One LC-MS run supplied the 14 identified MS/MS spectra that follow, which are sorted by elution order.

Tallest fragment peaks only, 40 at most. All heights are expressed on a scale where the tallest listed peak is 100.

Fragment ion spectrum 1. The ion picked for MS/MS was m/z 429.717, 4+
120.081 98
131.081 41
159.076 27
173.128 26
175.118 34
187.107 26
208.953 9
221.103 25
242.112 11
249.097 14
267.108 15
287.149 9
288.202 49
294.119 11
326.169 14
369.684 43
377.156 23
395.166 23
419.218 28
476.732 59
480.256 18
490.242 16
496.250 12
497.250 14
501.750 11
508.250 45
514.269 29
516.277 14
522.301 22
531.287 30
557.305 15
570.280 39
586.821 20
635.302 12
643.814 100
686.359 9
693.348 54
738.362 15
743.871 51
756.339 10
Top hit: ASATVFHREADNEIR
ID confidence: 99%
Modified residues: none; Matched intensity: 50%; Protein match: Vitamin B12 receptor (CCNA_01826, A0A0H3C7I0); Measured neutral mass: 1714.839 Da
Peak assignments:
120.081 98 immonium F
131.081 41 a2
159.076 27 b2
173.128 26 ?
175.118 34 y1
187.107 26 ?
208.953 9 ?
221.103 25 ?
242.112 11 ?
249.097 14 ?
267.108 15 ?
287.149 9 ?
288.202 49 y2
294.119 11 ?
326.169 14 ?
369.684 43 ?
377.156 23 ?
395.166 23 ?
419.218 28 ?
476.732 59 ?
480.256 18 ?
490.242 16 ?
496.250 12 y12^3+
497.250 14 ?
501.750 11 y8^2+
508.250 45 ?
514.269 29 ?
516.277 14 ?
522.301 22 ?
531.287 30 y4
557.305 15 ?
570.280 39 y9^2+
586.821 20 ?
635.302 12 y10-17^2+
643.814 100 y10^2+
686.359 9 ?
693.348 54 y11^2+
738.362 15 ?
743.871 51 y12^2+
756.339 10 ?

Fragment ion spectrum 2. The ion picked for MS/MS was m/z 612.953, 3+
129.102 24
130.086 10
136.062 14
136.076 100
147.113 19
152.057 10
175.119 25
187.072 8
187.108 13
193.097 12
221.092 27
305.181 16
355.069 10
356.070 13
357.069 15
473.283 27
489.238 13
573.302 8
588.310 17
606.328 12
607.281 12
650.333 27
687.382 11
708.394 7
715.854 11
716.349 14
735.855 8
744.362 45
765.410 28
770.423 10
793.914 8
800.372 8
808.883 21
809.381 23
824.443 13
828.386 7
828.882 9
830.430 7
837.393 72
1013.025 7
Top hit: YGEGMGFRDHVDNAIR
ID confidence: 99%
Modified residues: none; Matched intensity: 67%; Protein match: PKHD-type hydroxylase CC_0027 (CC_0027, Q9AC39); Measured neutral mass: 1835.837 Da
Peak assignments:
129.102 24 ?
130.086 10 ?
136.062 14 ?
136.076 100 immonium Y
147.113 19 ?
152.057 10 ?
175.119 25 y1
187.072 8 internal GE
187.108 13 ?
193.097 12 a2
221.092 27 b2
305.181 16 ?
355.069 10 ?
356.070 13 ?
357.069 15 ?
473.283 27 y4
489.238 13 ?
573.302 8 ?
588.310 17 y5
606.328 12 ?
607.281 12 prec-17^3+
650.333 27 y11^2+
687.382 11 y6
708.394 7 ?
715.854 11 y12^2+
716.349 14 y12^2+ isotope
735.855 8 y13-17^2+
744.362 45 y13^2+
765.410 28 ?
770.423 10 ?
793.914 8 ?
800.372 8 y14-17^2+
808.883 21 y14^2+
809.381 23 y14^2+ isotope
824.443 13 y7
828.386 7 y15-18^2+
828.882 9 y15-17^2+
830.430 7 ?
837.393 72 y15^2+
1013.025 7 ?

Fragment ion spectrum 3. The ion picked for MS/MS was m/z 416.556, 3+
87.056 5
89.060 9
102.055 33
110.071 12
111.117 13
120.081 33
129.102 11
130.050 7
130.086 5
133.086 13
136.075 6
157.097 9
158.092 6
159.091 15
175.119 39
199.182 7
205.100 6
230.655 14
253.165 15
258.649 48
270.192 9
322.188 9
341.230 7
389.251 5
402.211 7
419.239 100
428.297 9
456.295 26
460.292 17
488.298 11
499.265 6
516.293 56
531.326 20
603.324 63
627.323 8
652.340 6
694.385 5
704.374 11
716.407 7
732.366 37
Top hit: LRAFDEPPFR
ID confidence: 99%
Modified residues: none; Matched intensity: 69%; Protein match: AMP nucleosidase (amn, A0A0H3C461); Measured neutral mass: 1246.646 Da
Peak assignments:
87.056 5 ?
89.060 9 ?
102.055 33 immonium E
110.071 12 ?
111.117 13 ?
120.081 33 immonium F
129.102 11 ?
130.050 7 ?
130.086 5 ?
133.086 13 ?
136.075 6 ?
157.097 9 ?
158.092 6 y1-17
159.091 15 ?
175.119 39 y1
199.182 7 ?
205.100 6 ?
230.655 14 ?
253.165 15 b2-17
258.649 48 y4^2+
270.192 9 b2
322.188 9 y2
341.230 7 b3
389.251 5 ?
402.211 7 y3-17
419.239 100 y3
428.297 9 ?
456.295 26 ?
460.292 17 ?
488.298 11 b4
499.265 6 y4-17
516.293 56 y4
531.326 20 ?
603.324 63 b5
627.323 8 y5-18
652.340 6 ?
694.385 5 ?
704.374 11 a6
716.407 7 ?
732.366 37 b6
Likely also present: RLSVPYAALTR/3 at m/z 416.25, with 389.251 = y3; 456.295 = b4; 531.326 = y5; 694.385 = y6; 716.407 = b6

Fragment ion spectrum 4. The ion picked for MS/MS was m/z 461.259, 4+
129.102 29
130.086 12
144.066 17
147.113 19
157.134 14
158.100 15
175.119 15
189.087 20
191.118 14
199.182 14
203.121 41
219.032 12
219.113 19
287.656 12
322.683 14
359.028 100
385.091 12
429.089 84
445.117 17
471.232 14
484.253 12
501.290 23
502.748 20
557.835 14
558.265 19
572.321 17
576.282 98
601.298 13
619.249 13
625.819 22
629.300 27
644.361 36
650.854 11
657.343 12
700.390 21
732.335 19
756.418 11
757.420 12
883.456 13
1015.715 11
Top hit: DTLLVGREWKPGELTK
ID confidence: 90%
Modified residues: none; Matched intensity: 18%; Protein match: Serine protease, peptidase family S9A (CCNA_03802, A0A0H3CD87); Measured neutral mass: 1841.007 Da
Peak assignments:
129.102 29 y1-18
130.086 12 y1-17
144.066 17 ?
147.113 19 y1
157.134 14 ?
158.100 15 ?
175.119 15 ?
189.087 20 a2
191.118 14 ?
199.182 14 ?
203.121 41 ?
219.032 12 ?
219.113 19 ?
287.656 12 ?
322.683 14 y6^2+
359.028 100 ?
385.091 12 ?
429.089 84 ?
445.117 17 ?
471.232 14 ?
484.253 12 ?
501.290 23 ?
502.748 20 ?
557.835 14 ?
558.265 19 ?
572.321 17 ?
576.282 98 ?
601.298 13 ?
619.249 13 ?
625.819 22 ?
629.300 27 ?
644.361 36 y6
650.854 11 y11^2+
657.343 12 ?
700.390 21 y12^2+
732.335 19 ?
756.418 11 ?
757.420 12 ?
883.456 13 ?
1015.715 11 ?

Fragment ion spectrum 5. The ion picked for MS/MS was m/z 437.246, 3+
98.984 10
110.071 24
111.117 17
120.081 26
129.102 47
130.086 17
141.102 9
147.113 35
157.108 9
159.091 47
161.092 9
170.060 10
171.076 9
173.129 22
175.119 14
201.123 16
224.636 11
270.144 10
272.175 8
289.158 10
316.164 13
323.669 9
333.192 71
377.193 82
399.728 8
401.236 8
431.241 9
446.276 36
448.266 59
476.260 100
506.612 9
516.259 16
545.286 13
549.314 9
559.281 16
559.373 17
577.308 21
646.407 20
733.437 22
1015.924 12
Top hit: RYGVTSSLIWK
ID confidence: 99%
Modified residues: none; Matched intensity: 67%; Protein match: TonB-dependent receptor (CCNA_00210, A0A0H3C4Q2); Measured neutral mass: 1308.716 Da
Peak assignments:
98.984 10 ?
110.071 24 ?
111.117 17 ?
120.081 26 ?
129.102 47 y1-18
130.086 17 y1-17
141.102 9 ?
147.113 35 y1
157.108 9 ?
159.091 47 immonium W
161.092 9 ?
170.060 10 ?
171.076 9 ?
173.129 22 internal VT-28
175.119 14 ?
201.123 16 internal VT
224.636 11 ?
270.144 10 ?
272.175 8 ?
289.158 10 b5^2+
316.164 13 y2-17
323.669 9 b6-18^2+
333.192 71 y2
377.193 82 b3
399.728 8 ?
401.236 8 internal SSLI
431.241 9 prec-18^3+
446.276 36 y3
448.266 59 a4
476.260 100 b4
506.612 9 ?
516.259 16 ?
545.286 13 ?
549.314 9 a5
559.281 16 ?
559.373 17 ?
577.308 21 b5
646.407 20 ?
733.437 22 ?
1015.924 12 ?

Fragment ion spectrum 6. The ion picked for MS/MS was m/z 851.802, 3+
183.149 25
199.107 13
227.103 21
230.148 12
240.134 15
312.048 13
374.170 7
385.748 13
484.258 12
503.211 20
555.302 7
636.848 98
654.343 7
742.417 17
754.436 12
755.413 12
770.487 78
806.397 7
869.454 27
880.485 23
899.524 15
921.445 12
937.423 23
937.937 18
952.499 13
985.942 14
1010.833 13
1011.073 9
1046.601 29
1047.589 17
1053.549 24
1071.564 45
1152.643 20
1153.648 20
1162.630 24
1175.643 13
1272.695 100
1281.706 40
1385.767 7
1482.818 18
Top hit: KTPAALTAESTPLPEFEPLTGVRK
ID confidence: 90%
Modified residues: none; Matched intensity: 68%; Protein match: 2-oxoacid ferredoxin oxidoreductase Vor (vor, A0A0H3CCR2); Measured neutral mass: 2552.384 Da
Peak assignments:
183.149 25 ?
199.107 13 internal TP
227.103 21 internal PE
230.148 12 b2
240.134 15 internal PAA
312.048 13 ?
374.170 7 internal PEF
385.748 13 y7^2+
484.258 12 ?
503.211 20 internal PEFE
555.302 7 ?
636.848 98 y11^2+
654.343 7 ?
742.417 17 ?
754.436 12 b8
755.413 12 ?
770.487 78 y7
806.397 7 ?
869.454 27 ?
880.485 23 ?
899.524 15 y8
921.445 12 ?
937.423 23 ?
937.937 18 ?
952.499 13 b10-18
985.942 14 ?
1010.833 13 ?
1011.073 9 ?
1046.601 29 y9
1047.589 17 ?
1053.549 24 b11-18
1071.564 45 b11
1152.643 20 ?
1153.648 20 ?
1162.630 24 y22^2+
1175.643 13 y10
1272.695 100 y11
1281.706 40 b13
1385.767 7 y12
1482.818 18 y13

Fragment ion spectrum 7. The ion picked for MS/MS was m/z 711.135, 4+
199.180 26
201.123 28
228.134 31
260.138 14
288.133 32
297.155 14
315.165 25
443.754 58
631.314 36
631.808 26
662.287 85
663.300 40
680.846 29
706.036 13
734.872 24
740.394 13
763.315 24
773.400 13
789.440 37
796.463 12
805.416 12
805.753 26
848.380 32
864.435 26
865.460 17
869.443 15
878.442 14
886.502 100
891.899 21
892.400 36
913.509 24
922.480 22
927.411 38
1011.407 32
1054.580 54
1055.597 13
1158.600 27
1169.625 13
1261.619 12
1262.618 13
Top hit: LSAGVVGALETVHITSHDPAPPPVSYVK
ID confidence: 90%
Modified residues: none; Matched intensity: 38%; Protein match: Myo-inositol 2-dehydrogenase IdhA (idhA, A0A0H3C7V9); Measured neutral mass: 2840.511 Da
Peak assignments:
199.180 26 ?
201.123 28 b2
228.134 31 internal AGV
260.138 14 ?
288.133 32 ?
297.155 14 ?
315.165 25 internal SAGV
443.754 58 y8^2+
631.314 36 ?
631.808 26 ?
662.287 85 ?
663.300 40 ?
680.846 29 ?
706.036 13 ?
734.872 24 ?
740.394 13 ?
763.315 24 ?
773.400 13 ?
789.440 37 y7
796.463 12 ?
805.416 12 y23^3+
805.753 26 y23^3+ isotope
848.380 32 ?
864.435 26 y16-17^2+
865.460 17 ?
869.443 15 ?
878.442 14 ?
886.502 100 y8
891.899 21 ?
892.400 36 ?
913.509 24 ?
922.480 22 y17^2+
927.411 38 ?
1011.407 32 ?
1054.580 54 y10
1055.597 13 ?
1158.600 27 ?
1169.625 13 y11
1261.619 12 ?
1262.618 13 ?

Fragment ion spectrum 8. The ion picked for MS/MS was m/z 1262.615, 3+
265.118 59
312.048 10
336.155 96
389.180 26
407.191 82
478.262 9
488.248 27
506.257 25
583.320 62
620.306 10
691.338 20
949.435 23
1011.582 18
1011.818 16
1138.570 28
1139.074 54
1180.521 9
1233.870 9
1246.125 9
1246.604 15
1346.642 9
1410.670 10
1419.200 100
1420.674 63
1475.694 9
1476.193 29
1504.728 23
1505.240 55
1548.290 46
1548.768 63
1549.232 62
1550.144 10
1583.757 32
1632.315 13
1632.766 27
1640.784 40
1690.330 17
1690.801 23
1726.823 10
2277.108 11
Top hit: TYAAVNASGNPSYVDGFGPRLPGYSQLTFGDHDAIK
ID confidence: 90%
Modified residues: none; Matched intensity: 66%; Protein match: Acetylornithine aminotransferase 2 (argD2, Q9A652); Measured neutral mass: 3784.823 Da
Peak assignments:
265.118 59 b2
312.048 10 ?
336.155 96 b3
389.180 26 b4-18
407.191 82 b4
478.262 9 a5
488.248 27 b5-18
506.257 25 b5
583.320 62 y5
620.306 10 b6
691.338 20 b7
949.435 23 b10
1011.582 18 ?
1011.818 16 ?
1138.570 28 y21^2+
1139.074 54 y21^2+ isotope
1180.521 9 ?
1233.870 9 ?
1246.125 9 ?
1246.604 15 ?
1346.642 9 ?
1410.670 10 y26-17^2+
1419.200 100 y26^2+
1420.674 63 ?
1475.694 9 ?
1476.193 29 y27^2+
1504.728 23 y28^2+
1505.240 55 y28^2+ isotope
1548.290 46 ?
1548.768 63 ?
1549.232 62 ?
1550.144 10 ?
1583.757 32 y30^2+
1632.315 13 ?
1632.766 27 ?
1640.784 40 y31^2+
1690.330 17 y32^2+
1690.801 23 ?
1726.823 10 ?
2277.108 11 ?

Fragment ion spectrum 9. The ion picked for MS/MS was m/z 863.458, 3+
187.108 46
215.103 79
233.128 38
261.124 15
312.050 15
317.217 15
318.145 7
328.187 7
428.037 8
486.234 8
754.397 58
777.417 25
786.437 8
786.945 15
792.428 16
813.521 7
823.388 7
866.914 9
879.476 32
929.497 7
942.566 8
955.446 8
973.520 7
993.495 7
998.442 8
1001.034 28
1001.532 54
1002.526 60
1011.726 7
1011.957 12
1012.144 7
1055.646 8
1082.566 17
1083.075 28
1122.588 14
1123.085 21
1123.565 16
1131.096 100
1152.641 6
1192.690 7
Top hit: DVIPYGSVWGNHAHLEGLNLVGLK
ID confidence: 90%
Modified residues: none; Matched intensity: 72%; Protein match: Acyl-[acyl-carrier-protein]--UDP-N-acetylglucosamine O-acyltransferase (lpxA, B8GWR1); Measured neutral mass: 2587.352 Da
Peak assignments:
187.108 46 a2
215.103 79 b2
233.128 38 internal PY-28
261.124 15 internal PY
312.050 15 ?
317.217 15 y3
318.145 7 internal PYG
328.187 7 b3
428.037 8 ?
486.234 8 ?
754.397 58 y21^3+
777.417 25 ?
786.437 8 y15^2+
786.945 15 y15^2+ isotope
792.428 16 ?
813.521 7 y8
823.388 7 ?
866.914 9 ?
879.476 32 y16^2+
929.497 7 ?
942.566 8 y9
955.446 8 ?
973.520 7 ?
993.495 7 ?
998.442 8 ?
1001.034 28 y19^2+
1001.532 54 y19^2+ isotope
1002.526 60 ?
1011.726 7 ?
1011.957 12 ?
1012.144 7 ?
1055.646 8 y10
1082.566 17 y20^2+
1083.075 28 y20^2+ isotope
1122.588 14 y21-17^2+
1123.085 21 y21-17^2+ isotope
1123.565 16 ?
1131.096 100 y21^2+
1152.641 6 ?
1192.690 7 ?

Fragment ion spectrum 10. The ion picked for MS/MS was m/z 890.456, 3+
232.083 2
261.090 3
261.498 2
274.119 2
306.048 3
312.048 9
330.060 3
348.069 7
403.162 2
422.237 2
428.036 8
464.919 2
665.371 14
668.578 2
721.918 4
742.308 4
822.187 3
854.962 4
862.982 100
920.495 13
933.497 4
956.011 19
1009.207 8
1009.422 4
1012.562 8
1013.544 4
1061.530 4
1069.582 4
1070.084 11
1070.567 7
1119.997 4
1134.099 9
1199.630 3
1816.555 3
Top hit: AAMEENLADPGQLPGPALWTLYRR
ID confidence: 90%
Modified residues: none; Matched intensity: 64%; Protein match: NADH-dependent flavin oxidoreductase (CCNA_03179, A0A0H3CAY7); Measured neutral mass: 2668.346 Da
Peak assignments:
232.083 2 ?
261.090 3 internal ME
261.498 2 ?
274.119 2 b3
306.048 3 ?
312.048 9 ?
330.060 3 ?
348.069 7 ?
403.162 2 b4
422.237 2 ?
428.036 8 ?
464.919 2 ?
665.371 14 y11^2+
668.578 2 ?
721.918 4 y12^2+
742.308 4 b7-17
822.187 3 ?
854.962 4 ?
862.982 100 y15^2+
920.495 13 y16^2+
933.497 4 ?
956.011 19 y17^2+
1009.207 8 ?
1009.422 4 ?
1012.562 8 y18^2+
1013.544 4 ?
1061.530 4 ?
1069.582 4 y19^2+
1070.084 11 ?
1070.567 7 ?
1119.997 4 ?
1134.099 9 y20^2+
1199.630 3 ?
1816.555 3 ?

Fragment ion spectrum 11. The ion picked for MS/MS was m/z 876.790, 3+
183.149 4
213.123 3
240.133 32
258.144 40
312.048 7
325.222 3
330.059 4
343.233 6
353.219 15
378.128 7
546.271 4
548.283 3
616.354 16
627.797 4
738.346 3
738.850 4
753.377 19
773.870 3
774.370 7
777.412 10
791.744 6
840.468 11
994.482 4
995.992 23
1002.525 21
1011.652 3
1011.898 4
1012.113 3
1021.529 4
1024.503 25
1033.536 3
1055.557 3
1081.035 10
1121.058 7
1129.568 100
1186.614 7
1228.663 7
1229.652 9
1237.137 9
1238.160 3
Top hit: GVTLPLGPFSLAGPGGTGNGFDGERVR
ID confidence: 90%
Modified residues: none; Matched intensity: 61%; Protein match: Exopolyphosphatase (ppx1, A0A0H3C928); Measured neutral mass: 2627.348 Da
Peak assignments:
183.149 4 ?
213.123 3 ?
240.133 32 b3-18
258.144 40 b3
312.048 7 ?
325.222 3 ?
330.059 4 ?
343.233 6 ?
353.219 15 b4-18
378.128 7 ?
546.271 4 ?
548.283 3 ?
616.354 16 y5
627.797 4 ?
738.346 3 y15^2+
738.850 4 y15^2+ isotope
753.377 19 ?
773.870 3 y16^2+
774.370 7 ?
777.412 10 ?
791.744 6 ?
840.468 11 ?
994.482 4 ?
995.992 23 y20^2+
1002.525 21 ?
1011.652 3 ?
1011.898 4 ?
1012.113 3 ?
1021.529 4 ?
1024.503 25 y21^2+
1033.536 3 ?
1055.557 3 ?
1081.035 10 y22^2+
1121.058 7 y23-17^2+
1129.568 100 y23^2+
1186.614 7 ?
1228.663 7 ?
1229.652 9 ?
1237.137 9 ?
1238.160 3 ?

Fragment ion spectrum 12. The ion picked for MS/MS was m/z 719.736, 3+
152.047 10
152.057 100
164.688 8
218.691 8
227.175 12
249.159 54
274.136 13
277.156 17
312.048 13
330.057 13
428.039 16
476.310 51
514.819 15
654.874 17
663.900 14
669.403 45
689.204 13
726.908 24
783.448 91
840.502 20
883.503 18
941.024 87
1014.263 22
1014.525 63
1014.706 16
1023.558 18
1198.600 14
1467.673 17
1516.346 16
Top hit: IYDSIIDTIGDTPLVRLPR
ID confidence: 90%
Modified residues: none; Matched intensity: 48%; Protein match: cysteine synthase (CCNA_03740, A0A0H3CE62); Measured neutral mass: 2156.186 Da
Peak assignments:
152.047 10 ?
152.057 100 ?
164.688 8 ?
218.691 8 ?
227.175 12 internal II
249.159 54 a2
274.136 13 ?
277.156 17 b2
312.048 13 ?
330.057 13 ?
428.039 16 ?
476.310 51 y8^2+
514.819 15 ?
654.874 17 ?
663.900 14 ?
669.403 45 y12^2+
689.204 13 ?
726.908 24 y13^2+
783.448 91 y14^2+
840.502 20 ?
883.503 18 y16^2+
941.024 87 y17^2+
1014.263 22 ?
1014.525 63 ?
1014.706 16 ?
1023.558 18 ?
1198.600 14 ?
1467.673 17 ?
1516.346 16 ?

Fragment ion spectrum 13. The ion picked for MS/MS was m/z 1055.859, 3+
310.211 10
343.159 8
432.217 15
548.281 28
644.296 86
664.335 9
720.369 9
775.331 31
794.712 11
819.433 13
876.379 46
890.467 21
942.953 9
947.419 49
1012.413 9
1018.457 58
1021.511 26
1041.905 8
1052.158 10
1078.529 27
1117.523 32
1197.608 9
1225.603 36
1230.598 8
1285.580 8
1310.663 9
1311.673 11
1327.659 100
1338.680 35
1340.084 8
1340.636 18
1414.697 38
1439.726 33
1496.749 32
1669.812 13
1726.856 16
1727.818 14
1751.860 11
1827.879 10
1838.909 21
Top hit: RLYDGLTAMGFLTGPSASPIVAATMPDQER
ID confidence: 99%
Modified residues: none; Matched intensity: 86%; Protein match: Serine palmitoyltransferase (spt, A0A0H3C7E9); Measured neutral mass: 3164.555 Da
Peak assignments:
310.211 10 internal PIV
343.159 8 internal TGPS
432.217 15 y3
548.281 28 b4
644.296 86 y5
664.335 9 y12^2+
720.369 9 b13^2+
775.331 31 y6
794.712 11 ?
819.433 13 b7
876.379 46 y7
890.467 21 b8
942.953 9 ?
947.419 49 y8
1012.413 9 ?
1018.457 58 y9
1021.511 26 b9
1041.905 8 ?
1052.158 10 ?
1078.529 27 b10
1117.523 32 y10
1197.608 9 a11
1225.603 36 b11
1230.598 8 y11
1285.580 8 ?
1310.663 9 ?
1311.673 11 ?
1327.659 100 y12
1338.680 35 b12
1340.084 8 ?
1340.636 18 ?
1414.697 38 y13
1439.726 33 b13
1496.749 32 b14
1669.812 13 y16
1726.856 16 ?
1727.818 14 ?
1751.860 11 b17
1827.879 10 y18
1838.909 21 b18

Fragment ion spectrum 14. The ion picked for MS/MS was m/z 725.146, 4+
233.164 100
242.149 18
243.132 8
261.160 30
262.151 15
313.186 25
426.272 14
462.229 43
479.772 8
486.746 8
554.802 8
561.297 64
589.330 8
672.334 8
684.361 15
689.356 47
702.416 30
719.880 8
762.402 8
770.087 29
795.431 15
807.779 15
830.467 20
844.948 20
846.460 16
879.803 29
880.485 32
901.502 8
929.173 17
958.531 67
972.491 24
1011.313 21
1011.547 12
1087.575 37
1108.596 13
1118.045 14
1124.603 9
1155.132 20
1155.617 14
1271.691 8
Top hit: LFTDLPLDRIAELEALEGAQINEAKK
ID confidence: 90%
Modified residues: none; Matched intensity: 52%; Protein match: Tyrosine--tRNA ligase (tyrS, B8GWL9); Measured neutral mass: 2896.555 Da
Peak assignments:
233.164 100 a2
242.149 18 internal QI
243.132 8 internal EL
261.160 30 b2
262.151 15 ?
313.186 25 internal AQI
426.272 14 ?
462.229 43 ?
479.772 8 y9^2+
486.746 8 ?
554.802 8 ?
561.297 64 ?
589.330 8 y5
672.334 8 ?
684.361 15 b12-17^2+
689.356 47 ?
702.416 30 y6
719.880 8 ?
762.402 8 ?
770.087 29 y21^3+
795.431 15 ?
807.779 15 y22^3+
830.467 20 y7
844.948 20 ?
846.460 16 ?
879.803 29 y24^3+
880.485 32 ?
901.502 8 y8
929.173 17 ?
958.531 67 y9
972.491 24 ?
1011.313 21 ?
1011.547 12 ?
1087.575 37 y10
1108.596 13 ?
1118.045 14 ?
1124.603 9 ?
1155.132 20 b21^2+
1155.617 14 ?
1271.691 8 y12

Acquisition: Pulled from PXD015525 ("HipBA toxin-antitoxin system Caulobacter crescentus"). The sample derives from Caulobacter vibrioides NA1000. The study examines three hipBA toxin-antitoxin modules in Caulobacter crescentus and their role in antibiotic persistence and phosphorylation of aminoacyl-tRNA synthetases. These runs are an initial phosphoproteome of unstressed wild-type NA1000 in exponential growth, analysed as strong cation exchange fractions enriched for phosphopeptides. Conditions of this sample: strain: NA1000; material: cells; genotype: wild type; time: exponential phase; medium: PYE; extract: SCX fraction, IMAC phosphopeptide enrichment. Proteins were proteolysed with trypsin. Instrument: Q Exactive (fragmentation by HCD).